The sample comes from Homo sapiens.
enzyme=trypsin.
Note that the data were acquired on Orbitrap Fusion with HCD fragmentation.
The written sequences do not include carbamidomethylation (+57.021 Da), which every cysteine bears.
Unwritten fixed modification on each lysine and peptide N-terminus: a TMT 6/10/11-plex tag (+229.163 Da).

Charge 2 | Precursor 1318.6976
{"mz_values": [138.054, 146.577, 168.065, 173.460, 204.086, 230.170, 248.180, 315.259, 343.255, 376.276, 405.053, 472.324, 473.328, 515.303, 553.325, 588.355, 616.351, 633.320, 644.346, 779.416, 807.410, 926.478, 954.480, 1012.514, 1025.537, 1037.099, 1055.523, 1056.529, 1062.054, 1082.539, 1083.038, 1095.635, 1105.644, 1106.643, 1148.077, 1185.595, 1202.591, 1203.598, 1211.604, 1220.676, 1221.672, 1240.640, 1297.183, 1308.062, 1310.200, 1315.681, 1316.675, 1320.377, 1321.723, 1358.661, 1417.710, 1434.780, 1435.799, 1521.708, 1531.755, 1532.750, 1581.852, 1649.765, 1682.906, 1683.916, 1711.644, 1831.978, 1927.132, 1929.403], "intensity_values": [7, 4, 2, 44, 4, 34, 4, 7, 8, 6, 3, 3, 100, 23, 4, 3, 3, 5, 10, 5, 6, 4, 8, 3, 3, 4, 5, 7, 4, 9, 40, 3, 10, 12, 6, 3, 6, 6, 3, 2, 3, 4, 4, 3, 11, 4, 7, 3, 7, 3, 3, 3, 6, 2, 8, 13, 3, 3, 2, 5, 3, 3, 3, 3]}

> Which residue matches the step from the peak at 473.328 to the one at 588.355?
The separation is 115.027, consistent with aspartate (D) at residue mass 115.027.

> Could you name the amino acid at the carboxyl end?
It is lysine (K).

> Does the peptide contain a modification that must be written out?
Negative.

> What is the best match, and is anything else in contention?
IGDEYFTFITDCKDPK [0.99]

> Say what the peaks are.
376.28 y(1), 473.33 y(2), 588.36 y(3), 1105.64 y(5), 1220.68 y(6), 1321.72 y(7), 1682.91 y(10), 343.26 b(1), 515.30 b(3), 644.35 b(4), 807.41 b(5), 954.48 b(6), 1055.52 b(7), 1202.59 b(8), 1315.68 b(9), 1531.76 b(11), 1082.54 b(14)²⁺, 315.26 a(1), 616.35 a(4), 779.42 a(5), 926.48 a(6), 633.32 internal DCK, 230.17 intact tag, 1106.64 y(5) M+1, 1203.60 b(8) M+1, 1221.67 y(6) M+1, 1532.75 b(11) M+1